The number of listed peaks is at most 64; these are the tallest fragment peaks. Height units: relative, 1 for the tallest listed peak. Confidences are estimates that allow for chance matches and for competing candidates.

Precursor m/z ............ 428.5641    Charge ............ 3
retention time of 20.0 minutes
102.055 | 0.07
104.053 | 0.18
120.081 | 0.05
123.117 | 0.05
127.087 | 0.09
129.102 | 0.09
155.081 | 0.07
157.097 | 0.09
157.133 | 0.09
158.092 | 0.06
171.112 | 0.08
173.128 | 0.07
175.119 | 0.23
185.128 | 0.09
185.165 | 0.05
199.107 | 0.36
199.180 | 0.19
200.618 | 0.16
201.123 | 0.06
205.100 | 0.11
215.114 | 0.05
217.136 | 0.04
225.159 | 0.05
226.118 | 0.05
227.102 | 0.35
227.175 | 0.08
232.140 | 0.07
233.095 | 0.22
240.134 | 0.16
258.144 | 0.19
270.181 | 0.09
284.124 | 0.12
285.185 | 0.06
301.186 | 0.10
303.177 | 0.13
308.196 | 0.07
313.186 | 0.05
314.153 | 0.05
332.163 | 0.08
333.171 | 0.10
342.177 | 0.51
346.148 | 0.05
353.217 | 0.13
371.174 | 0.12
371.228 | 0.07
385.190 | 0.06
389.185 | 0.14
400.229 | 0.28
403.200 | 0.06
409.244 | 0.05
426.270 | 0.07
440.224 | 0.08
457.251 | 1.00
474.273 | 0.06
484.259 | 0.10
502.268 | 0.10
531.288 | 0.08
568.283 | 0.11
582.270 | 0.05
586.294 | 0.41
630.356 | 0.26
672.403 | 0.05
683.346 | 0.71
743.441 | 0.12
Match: IGVTMVPEGPAGR
Match probability: 0.99
Next best: -
Theoretical neutral mass: 1282.6704 Da
Error: +0.1 ppm
Backbone bonds with an ion: 11 of 12
Species: Acetivibrio thermocellus
Neutral mass: 1282.670 Da
Peak annotations:
| m/z | ion |
|---|---|
| 175.119 | y1 |
| 232.140 | y2 |
| 303.177 | y3 |
| 400.229 | y4 |
| 200.618 | y4++ |
| 457.251 | y5 |
| 586.294 | y6 |
| 683.346 | y7 |
| 342.177 | y7++ |
| 171.112 | b2 |
| 270.181 | b3 |
| 371.228 | b4 |
| 502.268 | b5 |
| 158.092 | y1-NH3 |
| 215.114 | y2-NH3 |
| 440.224 | y5-NH3 |
| 568.283 | y6-H2O |
| 333.171 | y7-H2O++ |
| 353.217 | b4-H2O |
| 484.259 | b5-H2O |
| 474.273 | a5 |
| 127.087 | internal GP-CO |
| 129.102 | internal GV-CO |
| 155.081 | internal GP |
| 157.097 | internal GV |
| 173.128 | internal VT-CO |
| 199.107 | internal PE-CO |
| 201.123 | internal VT |
| 205.100 | internal TM-CO |
| 226.118 | internal GPA |
| 227.102 | internal PE |
| 233.095 | internal TM |
| 240.134 | internal GVT-H2O |
| 258.144 | internal GVT |
| 284.124 | internal PEG |
| 314.153 | internal VTM-H2O |
| 332.163 | internal VTM |
| 389.185 | internal GVTM |
| 102.055 | imm. E |
| 104.053 | imm. M |

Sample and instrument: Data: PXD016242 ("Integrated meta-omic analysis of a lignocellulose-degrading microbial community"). The peptides result from digestion with trypsin. Instrument: Q Exactive, HCD.